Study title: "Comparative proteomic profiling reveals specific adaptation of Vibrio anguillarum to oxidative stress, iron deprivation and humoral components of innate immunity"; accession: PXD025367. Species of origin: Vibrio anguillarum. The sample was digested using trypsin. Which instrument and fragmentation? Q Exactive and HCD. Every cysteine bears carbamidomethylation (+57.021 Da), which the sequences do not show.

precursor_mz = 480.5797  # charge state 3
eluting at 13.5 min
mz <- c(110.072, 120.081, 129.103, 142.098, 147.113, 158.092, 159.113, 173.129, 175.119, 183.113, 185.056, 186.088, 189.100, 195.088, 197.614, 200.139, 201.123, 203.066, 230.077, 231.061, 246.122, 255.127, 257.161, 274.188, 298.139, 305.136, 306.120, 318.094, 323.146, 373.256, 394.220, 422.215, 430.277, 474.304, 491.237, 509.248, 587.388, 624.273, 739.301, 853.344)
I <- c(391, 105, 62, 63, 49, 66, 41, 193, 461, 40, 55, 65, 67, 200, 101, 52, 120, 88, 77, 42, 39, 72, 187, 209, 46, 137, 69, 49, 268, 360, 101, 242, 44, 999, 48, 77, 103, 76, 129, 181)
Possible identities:
1) HGQVSDDNITVVR - 99%
Mods: none
Formula: C59H98N20O22
Precursor mass error: +0.6 ppm
Intensity explained: 89%
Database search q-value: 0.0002
Source protein: 6,7-dimethyl-8-ribityllumazine synthase (ribE, A0A191W5V5)
Location: 41-53
Neutral mass: 1438.717 Da
Residues the ladder does not order: H1-G2
Assignments: 474.304 y4, 175.119 y1, 110.072 imm H, 373.256 y3, 323.146 b3, 422.215 b4, 274.188 y2, 195.088 b2, 173.129 int(TV-CO), 257.161 y2-NH3, 853.344 b8, 305.136 b3-H2O, 739.301 b7, 201.123 int(TV), 587.388 y5, 394.220 a4, 203.066 int(SD), 230.077 int(DN), 509.248 b5, 624.273 b6, 255.127 b5++, 306.120 b3-NH3, 158.092 y1-NH3, 186.088 int(GQ), 185.056 int(SD-H2O), 318.094 int(SDD), 491.237 b5-H2O, 231.061 int(DD), 183.113 int(TV-H2O), 246.122 b5-H2O++